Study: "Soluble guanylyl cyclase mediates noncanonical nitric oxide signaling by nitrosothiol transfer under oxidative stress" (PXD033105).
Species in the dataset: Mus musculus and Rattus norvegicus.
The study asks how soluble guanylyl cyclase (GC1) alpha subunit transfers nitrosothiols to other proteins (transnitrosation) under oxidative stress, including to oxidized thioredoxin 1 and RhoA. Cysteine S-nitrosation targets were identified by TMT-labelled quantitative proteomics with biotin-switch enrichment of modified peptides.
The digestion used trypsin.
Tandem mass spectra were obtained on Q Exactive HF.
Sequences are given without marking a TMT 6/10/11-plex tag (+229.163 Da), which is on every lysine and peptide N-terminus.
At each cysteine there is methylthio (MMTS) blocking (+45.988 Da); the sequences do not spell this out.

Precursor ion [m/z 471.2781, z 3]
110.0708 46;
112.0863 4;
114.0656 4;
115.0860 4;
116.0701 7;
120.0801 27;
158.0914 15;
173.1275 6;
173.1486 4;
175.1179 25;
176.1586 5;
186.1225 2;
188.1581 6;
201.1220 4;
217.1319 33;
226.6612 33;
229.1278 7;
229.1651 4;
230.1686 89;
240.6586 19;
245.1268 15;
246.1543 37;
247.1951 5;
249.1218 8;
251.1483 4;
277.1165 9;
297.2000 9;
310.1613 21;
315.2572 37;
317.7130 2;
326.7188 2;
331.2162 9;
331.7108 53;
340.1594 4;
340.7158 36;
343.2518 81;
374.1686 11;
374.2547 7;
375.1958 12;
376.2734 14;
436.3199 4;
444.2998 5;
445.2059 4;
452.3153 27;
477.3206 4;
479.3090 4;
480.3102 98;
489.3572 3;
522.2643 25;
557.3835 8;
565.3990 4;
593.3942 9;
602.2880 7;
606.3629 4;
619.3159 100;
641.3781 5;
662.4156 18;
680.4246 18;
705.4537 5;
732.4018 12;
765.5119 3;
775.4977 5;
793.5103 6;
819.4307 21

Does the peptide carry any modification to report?
Nope.

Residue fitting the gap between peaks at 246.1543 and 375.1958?
Here the gap is 129.0415, a match for glutamate (E) with its residue mass of 129.0426.

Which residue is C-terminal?
R, arginine.

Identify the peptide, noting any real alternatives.
LHLSLPFEAR
Confidence in the match: 0.99
Close rivals: n/a

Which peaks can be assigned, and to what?
y(5) 619.3159, b(2) 480.3102, intact tag 230.1686, b(1) 343.2518, b(4)-H2O²⁺ 331.7108, immonium H 110.0708, y(2) 246.1543, a(1) 315.2572, b(4)²⁺ 340.7158, internal PF-CO 217.1319, a(2) 452.3153, immonium F 120.0801, y(4) 522.2643, y(1) 175.1179, y(7) 819.4307, y(5)²⁺ 310.1613, b(2)²⁺ 240.6586, b(4) 680.4246, b(4)-H2O 662.4156, internal PF 245.1268, y(1)-NH3 158.0914, y(6) 732.4018, y(3) 375.1958, internal PFE 374.1686, b(3) 593.3942, internal FE 277.1165, b(3)²⁺ 297.2000, internal FE-CO 249.1218, y(2)-NH3 229.1278, y(5)-NH3 602.2880, internal LS-CO 173.1275, b(5) 793.5103, b(5)-H2O 775.4977, internal PFEA 445.2059, immonium R-NH3 112.0863, internal HL 251.1483, a(3) 565.3990, internal LS 201.1220, a(5) 765.5119

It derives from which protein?
Galectin-8 (Lgals8, Q62665, Rattus norvegicus), residues 180 to 189.

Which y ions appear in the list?
y1, y2, y3, y4, y5, y6 and y7.